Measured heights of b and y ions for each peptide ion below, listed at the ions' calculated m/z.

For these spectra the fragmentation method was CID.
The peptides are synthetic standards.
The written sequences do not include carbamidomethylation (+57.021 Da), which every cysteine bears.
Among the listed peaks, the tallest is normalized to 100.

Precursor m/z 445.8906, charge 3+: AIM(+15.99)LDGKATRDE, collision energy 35
BEGIN PEAKS
148.060   0.4 y1
185.128   6.2 b2
210.098   0.1 y3++
263.087   0.2 y2
296.140   0.4 y5++
332.164   5.3 b3
360.188   0.6 y6++
373.199   0.5 b7++
388.698   15.8 y7++
408.718   0.6 b8++
419.188   1.8 y3
459.242   0.1 b9++
502.754   14.5 y9++
520.236   1.1 y4
537.292   0.1 b10++
560.275   3.0 b5
576.272   100.0 y10++
591.273   3.3 y5
594.806   2.3 b11++
617.296   0.3 b6
632.814   2.2 y11++
719.368   0.1 y6
745.391   0.2 b7
776.390   1.7 y7
816.428   0.1 b8
891.417   0.7 y8
END PEAKS

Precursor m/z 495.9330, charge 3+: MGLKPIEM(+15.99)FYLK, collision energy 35
BEGIN PEAKS
147.113   0.6 y1
189.069   1.9 b2
212.134   0.5 y3++
260.197   1.1 y2
264.154   0.2 b5++
285.668   0.3 y4++
302.153   1.2 b3
320.696   0.3 b6++
359.186   1.5 y5++
423.260   2.2 y3
423.707   2.2 y6++
430.248   1.1 b4
458.735   2.9 b8++
480.249   17.6 y7++
527.301   0.1 b5
528.775   1.5 y8++
532.269   2.0 b9++
570.329   2.6 y4
592.823   6.6 y9++
613.801   1.6 b10++
640.385   3.8 b6
649.365   13.1 y10++
670.343   1.6 b11++
677.876   100.0 y11++
717.364   2.3 y5
769.428   0.9 b7
846.407   1.2 y6
916.463   0.1 b8
959.491   0.1 y7
1056.543   3.5 y8
1063.531   0.1 b9
1184.638   0.1 y9
1226.595   0.1 b10
END PEAKS

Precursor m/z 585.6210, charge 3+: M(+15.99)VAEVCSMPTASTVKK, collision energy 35
BEGIN PEAKS
238.166   0.3 y4++
247.111   6.1 b2
275.208   0.4 y2
317.200   0.5 y6++
318.148   3.5 b3
367.724   0.6 y7++
374.276   0.5 y3
416.250   12.1 y8++
447.191   2.4 b4
475.324   0.9 y4
481.771   3.1 y9++
525.287   3.9 y10++
546.259   2.4 b5
562.356   2.6 y5
605.302   14.1 y11++
633.393   2.5 y6
654.836   13.4 y12++
706.290   1.3 b6
719.357   19.5 y13++
734.441   1.7 y7
754.876   100.0 y14++
793.322   4.7 b7
804.410   7.8 y15++
804.875   7.8 b15++
831.493   19.3 y8
924.362   1.9 b8
962.534   0.6 y9
1021.415   0.1 b9
1049.566   0.9 y10
1209.597   0.1 y11
1280.532   0.1 b12
1381.580   0.1 b13
1480.648   0.1 b14
END PEAKS

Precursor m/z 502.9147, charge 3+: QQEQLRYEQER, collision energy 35
BEGIN PEAKS
175.119   0.6 y1
216.614   0.1 y3++
257.124   0.2 b2
281.135   0.1 y4++
304.162   0.5 y2
362.667   0.6 y5++
386.167   0.8 b3
392.209   0.1 b6++
432.220   3.4 y3
440.717   13.1 y6++
473.741   0.2 b7++
497.259   100.0 y7++
514.226   0.1 b4
561.263   8.4 y4
561.289   8.4 y8++
625.810   10.6 y9++
689.839   0.3 y10++
724.326   2.4 y5
END PEAKS